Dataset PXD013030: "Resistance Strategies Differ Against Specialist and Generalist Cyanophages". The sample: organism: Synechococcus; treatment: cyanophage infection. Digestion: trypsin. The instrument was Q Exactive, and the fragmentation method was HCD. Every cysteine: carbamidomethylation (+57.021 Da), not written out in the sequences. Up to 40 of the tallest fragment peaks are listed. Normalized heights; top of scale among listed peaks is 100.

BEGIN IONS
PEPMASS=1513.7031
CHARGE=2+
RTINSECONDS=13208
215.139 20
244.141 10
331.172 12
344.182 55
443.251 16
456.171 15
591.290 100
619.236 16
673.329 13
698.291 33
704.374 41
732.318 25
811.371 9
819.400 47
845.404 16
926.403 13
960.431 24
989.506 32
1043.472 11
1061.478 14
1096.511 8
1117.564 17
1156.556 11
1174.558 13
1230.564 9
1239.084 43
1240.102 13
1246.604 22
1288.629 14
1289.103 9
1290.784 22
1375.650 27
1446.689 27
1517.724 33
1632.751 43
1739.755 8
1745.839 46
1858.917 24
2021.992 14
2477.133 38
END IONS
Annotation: y5 at 698.291, y6 at 811.371, y7 at 926.403, y9 at 1096.511, y15 at 1739.755, b2 at 215.139, b3 at 344.182, b4 at 443.251, b9 at 1061.478, b10 at 1174.558, b9-H2O at 1043.472, b10-H2O at 1156.556, int(PDDQ) at 456.171, int(PDDQY) at 619.236, int(PDDQYI) at 732.318
Best candidate: TIEVPDDQYILDAAEEQGIDLP(ox)YSCR
Conf.: very low, 35%
Close rivals: something else (moderate, 65%)
Neutral mass: 3025.392 Da